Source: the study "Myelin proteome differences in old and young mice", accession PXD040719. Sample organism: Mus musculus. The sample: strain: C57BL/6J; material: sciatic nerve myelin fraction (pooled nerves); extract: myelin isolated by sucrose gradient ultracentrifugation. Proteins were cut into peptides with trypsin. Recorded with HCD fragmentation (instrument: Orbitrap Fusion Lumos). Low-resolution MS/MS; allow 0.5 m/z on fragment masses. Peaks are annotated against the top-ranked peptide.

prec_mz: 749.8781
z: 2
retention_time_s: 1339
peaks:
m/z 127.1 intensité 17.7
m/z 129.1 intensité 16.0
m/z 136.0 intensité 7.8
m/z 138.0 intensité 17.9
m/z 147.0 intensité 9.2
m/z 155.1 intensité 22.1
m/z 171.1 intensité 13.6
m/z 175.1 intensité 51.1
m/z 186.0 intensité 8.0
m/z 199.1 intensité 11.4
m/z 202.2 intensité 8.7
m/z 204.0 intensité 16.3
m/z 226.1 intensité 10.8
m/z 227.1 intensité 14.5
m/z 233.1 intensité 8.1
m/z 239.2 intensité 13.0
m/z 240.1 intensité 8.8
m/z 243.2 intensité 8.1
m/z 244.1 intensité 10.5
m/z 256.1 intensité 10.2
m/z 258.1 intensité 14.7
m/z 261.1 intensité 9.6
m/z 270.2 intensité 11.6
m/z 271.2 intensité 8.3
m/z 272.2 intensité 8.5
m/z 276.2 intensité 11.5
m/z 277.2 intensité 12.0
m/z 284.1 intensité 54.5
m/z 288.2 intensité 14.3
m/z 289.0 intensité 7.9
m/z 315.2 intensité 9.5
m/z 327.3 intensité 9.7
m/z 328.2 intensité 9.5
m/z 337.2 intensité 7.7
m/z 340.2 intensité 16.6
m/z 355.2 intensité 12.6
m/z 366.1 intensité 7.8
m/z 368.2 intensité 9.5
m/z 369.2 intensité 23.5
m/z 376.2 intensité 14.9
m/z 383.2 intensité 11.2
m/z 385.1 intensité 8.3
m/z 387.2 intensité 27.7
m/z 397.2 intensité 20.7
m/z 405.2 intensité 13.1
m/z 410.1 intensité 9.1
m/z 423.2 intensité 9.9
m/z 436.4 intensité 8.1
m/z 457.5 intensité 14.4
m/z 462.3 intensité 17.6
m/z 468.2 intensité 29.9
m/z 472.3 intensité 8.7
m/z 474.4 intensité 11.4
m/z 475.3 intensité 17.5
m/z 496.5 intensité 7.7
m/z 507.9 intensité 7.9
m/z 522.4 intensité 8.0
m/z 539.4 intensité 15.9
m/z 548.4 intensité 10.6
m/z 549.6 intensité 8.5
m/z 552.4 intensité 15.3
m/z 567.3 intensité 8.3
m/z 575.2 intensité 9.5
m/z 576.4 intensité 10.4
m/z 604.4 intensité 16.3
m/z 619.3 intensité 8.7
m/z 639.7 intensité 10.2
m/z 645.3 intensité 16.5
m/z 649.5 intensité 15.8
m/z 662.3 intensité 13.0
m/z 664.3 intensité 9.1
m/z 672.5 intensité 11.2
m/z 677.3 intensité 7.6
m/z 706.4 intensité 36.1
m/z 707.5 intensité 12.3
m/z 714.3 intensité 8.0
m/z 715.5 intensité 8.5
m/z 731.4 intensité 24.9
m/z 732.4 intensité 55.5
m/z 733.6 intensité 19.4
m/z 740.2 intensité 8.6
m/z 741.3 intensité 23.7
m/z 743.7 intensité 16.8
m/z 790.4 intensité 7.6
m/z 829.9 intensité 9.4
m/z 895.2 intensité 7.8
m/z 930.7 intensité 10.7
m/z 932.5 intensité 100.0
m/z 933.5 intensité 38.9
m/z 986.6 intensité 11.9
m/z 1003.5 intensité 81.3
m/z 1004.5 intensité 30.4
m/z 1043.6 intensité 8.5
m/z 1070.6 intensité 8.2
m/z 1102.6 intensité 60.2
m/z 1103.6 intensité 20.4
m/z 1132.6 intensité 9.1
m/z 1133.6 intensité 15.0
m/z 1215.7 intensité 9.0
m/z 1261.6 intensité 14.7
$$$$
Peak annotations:
m/z 175.1: y1 +R
m/z 548.4: y6
m/z 677.3: y7 +E
m/z 932.5: y10 +PSA
m/z 1003.5: y11 +A
m/z 1102.6: y12 +V
m/z 1215.7: y13 +I
m/z 155.1: b2 +GP
m/z 284.1: b3 +E
m/z 397.2: b4 +I
m/z 496.5: b5 +V
m/z 567.3: b6 +A
m/z 664.3: b7 +P
m/z 244.1: y2-H2O
m/z 127.1: a2
m/z 256.1: a3
m/z 369.2: a4
m/z 468.2: a5
m/z 539.4: a6
m/z 933.5: y10+i
m/z 1004.5: y11+i
m/z 1103.6: y12+i
First choice: GPEIVAPSAEGTAGSR, probability 99%
Formula: C62H103N19O24; Calculated monoisotopic mass: 1497.7423 Da; Mass error: -0.5 ppm; Matched intensity: 39%; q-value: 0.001; Protein match: Periaxin (Prx, O55103); Position in protein: 1105-1120; Peptide ends: one end was not made by the enzyme; Residues the ladder does not order: G1-P2, S8-A9, G11-S15